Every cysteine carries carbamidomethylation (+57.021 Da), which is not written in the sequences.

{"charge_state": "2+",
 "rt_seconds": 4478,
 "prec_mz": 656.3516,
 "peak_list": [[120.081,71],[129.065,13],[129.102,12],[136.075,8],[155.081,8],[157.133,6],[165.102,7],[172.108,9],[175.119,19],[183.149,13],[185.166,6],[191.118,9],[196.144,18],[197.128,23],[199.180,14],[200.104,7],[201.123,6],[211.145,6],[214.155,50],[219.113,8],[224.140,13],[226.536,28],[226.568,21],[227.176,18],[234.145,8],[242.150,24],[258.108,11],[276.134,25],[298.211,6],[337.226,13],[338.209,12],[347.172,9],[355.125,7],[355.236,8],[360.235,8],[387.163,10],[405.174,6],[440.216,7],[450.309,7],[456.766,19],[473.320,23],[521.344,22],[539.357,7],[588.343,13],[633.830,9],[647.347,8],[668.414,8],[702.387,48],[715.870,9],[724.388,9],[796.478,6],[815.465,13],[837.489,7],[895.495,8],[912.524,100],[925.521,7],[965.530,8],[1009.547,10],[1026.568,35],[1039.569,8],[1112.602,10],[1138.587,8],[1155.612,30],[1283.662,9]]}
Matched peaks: 120.081 Imm-F; 129.102 y1-H2O; 387.163 b4-NH3; 1112.602 y10; 724.388 y6; 347.172 b3; 172.108 a2; 647.347 precursor-H2O++; 234.145 y2; 965.530 y9; 200.104 b2
First choice: QAFGAIEFTLSK
Confidence in the match: strong, 90%
Lower-ranked matches: none in contention
Neutral mass: 1310.689 Da
Probably co-isolated: QIILAFQENPINDLGKR, charge 3, m/z 657.03; its peaks: 175.119 y1; 242.150 b2; 355.236 b3; 360.235 y3; 473.320 y4; 539.357 b5; 588.343 y5; 702.387 y6; 912.524 y8; 1026.568 y9; 1155.612 y10

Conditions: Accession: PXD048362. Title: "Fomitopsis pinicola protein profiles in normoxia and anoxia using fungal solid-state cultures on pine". This sample is of Fomitopsis pinicola origin. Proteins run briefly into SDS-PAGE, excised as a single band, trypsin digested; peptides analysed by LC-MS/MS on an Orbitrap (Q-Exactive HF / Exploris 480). Enzymatic digestion was performed using trypsin. The spectra were recorded on Orbitrap Exploris 480.